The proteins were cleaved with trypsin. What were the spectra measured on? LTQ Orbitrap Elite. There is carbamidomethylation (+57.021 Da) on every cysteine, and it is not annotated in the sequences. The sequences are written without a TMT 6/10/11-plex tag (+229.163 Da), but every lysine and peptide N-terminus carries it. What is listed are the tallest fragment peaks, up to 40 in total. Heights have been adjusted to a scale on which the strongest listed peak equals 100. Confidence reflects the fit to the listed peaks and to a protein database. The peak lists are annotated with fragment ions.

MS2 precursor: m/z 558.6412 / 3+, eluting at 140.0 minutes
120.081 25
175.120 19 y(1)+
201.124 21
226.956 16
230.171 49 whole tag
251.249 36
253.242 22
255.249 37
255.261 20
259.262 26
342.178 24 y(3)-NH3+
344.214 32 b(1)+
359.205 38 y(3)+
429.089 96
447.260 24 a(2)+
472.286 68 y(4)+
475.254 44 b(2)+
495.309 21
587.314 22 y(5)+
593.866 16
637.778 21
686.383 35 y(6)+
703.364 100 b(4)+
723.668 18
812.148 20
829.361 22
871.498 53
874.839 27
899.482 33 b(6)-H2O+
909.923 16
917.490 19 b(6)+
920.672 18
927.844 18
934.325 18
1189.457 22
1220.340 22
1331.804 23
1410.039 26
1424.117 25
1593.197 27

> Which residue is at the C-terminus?
Residue: arginine (R).

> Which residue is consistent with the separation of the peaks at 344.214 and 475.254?
gap=131.040; residue=methionine (M); residue mass=131.040

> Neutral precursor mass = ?
That works out to 1672.902 Da: (m/z − 1.00728) × 3.

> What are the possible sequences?
NMIDLTAVDIPSR
Confidence in the match: confident, 99%

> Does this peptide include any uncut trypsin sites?
Zero.